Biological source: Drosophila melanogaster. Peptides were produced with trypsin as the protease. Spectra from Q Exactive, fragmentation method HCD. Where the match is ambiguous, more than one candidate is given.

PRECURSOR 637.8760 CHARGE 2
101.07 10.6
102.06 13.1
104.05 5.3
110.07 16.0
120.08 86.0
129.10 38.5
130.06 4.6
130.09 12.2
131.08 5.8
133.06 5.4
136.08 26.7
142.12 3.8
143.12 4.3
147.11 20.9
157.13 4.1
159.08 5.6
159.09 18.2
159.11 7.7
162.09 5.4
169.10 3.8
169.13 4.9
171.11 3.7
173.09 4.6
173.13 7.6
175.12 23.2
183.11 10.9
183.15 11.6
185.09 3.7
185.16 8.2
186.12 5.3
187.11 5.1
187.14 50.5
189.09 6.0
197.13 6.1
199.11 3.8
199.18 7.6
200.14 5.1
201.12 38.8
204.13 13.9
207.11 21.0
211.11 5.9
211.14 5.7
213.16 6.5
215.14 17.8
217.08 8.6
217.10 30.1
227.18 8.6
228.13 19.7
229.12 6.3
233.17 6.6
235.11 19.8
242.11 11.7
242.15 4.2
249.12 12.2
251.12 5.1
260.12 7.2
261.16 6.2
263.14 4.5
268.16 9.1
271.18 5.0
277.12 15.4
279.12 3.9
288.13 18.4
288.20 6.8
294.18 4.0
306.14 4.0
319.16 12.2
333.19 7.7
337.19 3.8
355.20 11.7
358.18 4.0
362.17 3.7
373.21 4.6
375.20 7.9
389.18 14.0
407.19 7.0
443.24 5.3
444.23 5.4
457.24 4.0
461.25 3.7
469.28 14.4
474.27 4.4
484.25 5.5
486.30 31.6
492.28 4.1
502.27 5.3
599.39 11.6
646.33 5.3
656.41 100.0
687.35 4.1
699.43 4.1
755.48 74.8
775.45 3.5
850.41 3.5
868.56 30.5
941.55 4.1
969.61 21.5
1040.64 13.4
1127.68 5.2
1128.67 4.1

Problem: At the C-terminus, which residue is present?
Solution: Arginine [R].

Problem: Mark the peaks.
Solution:
mz,ion
120.08,imm. F
131.08,int(SA-CO)
143.12,int(GL-CO)
159.08,int(SA)
171.11,int(GL)
173.09,int(AT)
175.12,y1
183.15,int(LP-CO)
185.16,int(LV-CO)
187.14,int(TL-CO)
197.13,int(TL-H2O)
199.11,int(PT)
207.11,a2
211.14,int(LP)
213.16,int(LV)
215.14,int(TL)
217.10,b2-H2O
235.11,b2
242.11,int(SAT-H2O)
260.12,int(SAT)
268.16,int(GLP)
271.18,y2-NH3
288.13,b3-H2O
288.20,y2
306.14,b3
373.21,int(SATL)
389.18,b4-H2O
407.19,b4
469.28,y4-NH3
486.30,y4
502.27,b5-H2O
599.39,y5
656.41,y6
755.48,y7
868.56,y8
969.61,y9
1040.64,y10
1127.68,y11

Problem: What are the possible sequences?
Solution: FSATLVGLPTIR (confidence 0.99)

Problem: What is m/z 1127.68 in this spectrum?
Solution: The signal at m/z 1127.68 is annotated y11: the last 11 residues (SATLVGLPTIR), charge 1+.

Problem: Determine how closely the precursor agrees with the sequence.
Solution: The deviation from the calculated m/z of 637.8770 is -1.5 ppm.

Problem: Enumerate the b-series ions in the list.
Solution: b2, b3 and b4.

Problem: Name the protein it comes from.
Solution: Uncharacterized protein, isoform C (CG10441, X2JAE9), residues 816 to 827; number of other genes with the same peptide: 1.